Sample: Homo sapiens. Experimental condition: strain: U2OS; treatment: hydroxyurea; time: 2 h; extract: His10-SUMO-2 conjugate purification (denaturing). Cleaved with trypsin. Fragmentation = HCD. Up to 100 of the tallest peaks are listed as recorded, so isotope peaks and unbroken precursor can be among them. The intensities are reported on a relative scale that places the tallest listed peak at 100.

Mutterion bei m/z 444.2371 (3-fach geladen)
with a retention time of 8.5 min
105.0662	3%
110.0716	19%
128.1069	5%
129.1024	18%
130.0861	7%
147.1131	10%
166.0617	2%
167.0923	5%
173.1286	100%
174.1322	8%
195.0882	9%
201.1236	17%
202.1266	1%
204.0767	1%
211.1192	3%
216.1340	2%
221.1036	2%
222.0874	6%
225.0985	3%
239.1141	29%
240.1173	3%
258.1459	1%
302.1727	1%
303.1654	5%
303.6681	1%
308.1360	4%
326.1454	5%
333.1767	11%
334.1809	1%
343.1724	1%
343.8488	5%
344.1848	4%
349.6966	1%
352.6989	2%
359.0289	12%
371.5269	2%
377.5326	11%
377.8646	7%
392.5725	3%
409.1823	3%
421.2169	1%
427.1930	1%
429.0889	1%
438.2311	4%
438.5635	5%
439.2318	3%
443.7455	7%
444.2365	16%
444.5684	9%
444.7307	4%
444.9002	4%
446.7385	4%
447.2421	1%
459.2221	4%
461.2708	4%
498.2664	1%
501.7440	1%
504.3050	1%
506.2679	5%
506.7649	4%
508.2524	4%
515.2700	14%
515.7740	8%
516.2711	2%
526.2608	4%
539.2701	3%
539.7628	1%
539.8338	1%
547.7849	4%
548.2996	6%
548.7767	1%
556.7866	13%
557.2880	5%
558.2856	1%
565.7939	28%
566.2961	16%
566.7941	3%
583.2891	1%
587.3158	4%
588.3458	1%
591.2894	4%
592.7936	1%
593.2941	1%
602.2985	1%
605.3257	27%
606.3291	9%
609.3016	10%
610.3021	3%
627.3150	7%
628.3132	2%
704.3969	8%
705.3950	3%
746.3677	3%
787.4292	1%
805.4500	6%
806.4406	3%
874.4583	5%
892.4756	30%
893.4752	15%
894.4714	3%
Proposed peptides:
#1 SITHSTVGSKGEK (99%)
Precursor error: +0.5 ppm | From protein: Histone-lysine N-methyltransferase EHMT1 (EHMT1, Q9H9B1) | Residues: 318-330 | Organism: Homo sapiens | Neutral mass: 1329.689 Da | Residues the ladder does not order: S1-I2, G11-E12
Fragment annotation: 110.07 is imm(H), 129.10 is y1-H2O, 130.09 is y1-NH3, 147.11 is y1, 167.09 is y3^2, 173.13 is a2, 174.13 is a2 iso1, 201.12 is b2, 202.13 is b2 iso1, 211.12 is internal TH-CO, 216.13 is internal SK, 221.10 is internal TH-H2O, 225.10 is internal HS, 239.11 is internal TH, 240.12 is internal TH iso1, 258.15 is y2-H2O, 302.17 is b3, 303.17 is y6^2, 303.67 is y6^2 iso1, 308.14 is internal THS-H2O, 326.15 is internal THS, 333.18 is y3, 334.18 is y3 iso1, 343.85 is y10^3, 344.18 is y10^3 iso1, 352.70 is y7^2, 377.53 is y11^3, 377.86 is y11^3 iso1, 421.22 is b4-H2O, 427.19 is internal THST, 438.23 is precursor-H2O^3, 438.56 is precursor-NH3^3, 439.23 is internal ITHS, 444.24 is precursor^3, 444.57 is precursor^3 iso1, 444.90 is precursor^3 iso2, 446.74 is y9^2, 447.24 is y9^2 iso1, 461.27 is y4, 498.27 is a5, 506.27 is y10-H2O^2, 506.76 is y10-H2O^2 iso1, 508.25 is b5-H2O, 515.27 is y10^2, 515.77 is y10^2 iso1, 516.27 is y10^2 iso2, 526.26 is b5, 548.30 is y5, 556.79 is y11-H2O^2, 557.29 is y11-H2O^2 iso1, 565.79 is y11^2, 566.30 is y11^2 iso1, 566.79 is y11^2 iso2, 587.32 is y6-H2O, 592.79 is b12^2, 593.29 is b12^2 iso1, 605.33 is y6, 606.33 is y6 iso1, 609.30 is b6-H2O, 610.30 is b6-H2O iso1, 627.32 is b6, 628.31 is b6 iso1, 704.40 is y7, 705.40 is y7 iso1, 787.43 is y8-H2O, 805.45 is y8, 874.46 is y9-H2O, 892.48 is y9, 893.48 is y9 iso1, 894.47 is y9 iso2